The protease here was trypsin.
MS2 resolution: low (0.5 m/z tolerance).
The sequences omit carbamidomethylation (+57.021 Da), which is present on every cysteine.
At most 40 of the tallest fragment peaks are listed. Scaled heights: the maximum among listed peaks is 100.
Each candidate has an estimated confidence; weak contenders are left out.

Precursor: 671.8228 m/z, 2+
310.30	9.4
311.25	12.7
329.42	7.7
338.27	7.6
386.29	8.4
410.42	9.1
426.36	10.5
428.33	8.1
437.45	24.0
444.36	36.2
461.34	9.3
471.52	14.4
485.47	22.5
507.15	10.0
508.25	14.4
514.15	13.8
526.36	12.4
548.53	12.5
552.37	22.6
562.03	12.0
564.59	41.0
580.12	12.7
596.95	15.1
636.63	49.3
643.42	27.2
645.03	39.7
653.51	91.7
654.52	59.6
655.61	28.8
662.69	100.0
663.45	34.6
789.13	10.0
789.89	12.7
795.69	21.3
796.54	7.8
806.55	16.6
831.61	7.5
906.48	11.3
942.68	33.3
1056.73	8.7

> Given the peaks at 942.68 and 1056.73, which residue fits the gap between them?
The spacing of 114.05 matches asparagine (N), whose residue mass is 114.04.

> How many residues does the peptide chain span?
A total of 11 residues.

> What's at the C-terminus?
Arginine [R].

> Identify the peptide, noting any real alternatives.
1. TNANFDKDVYR (confidence 99%)

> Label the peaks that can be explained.
precursor-H2O^2+ at 662.69 | y9^2+ at 564.59 | y7 at 942.68 | y3 at 437.45 | y4 at 552.37 | y6 at 795.69 | b5 at 548.53 | b8 at 906.48 | y8 at 1056.73 | y6 isotope at 796.54 | y2 at 338.27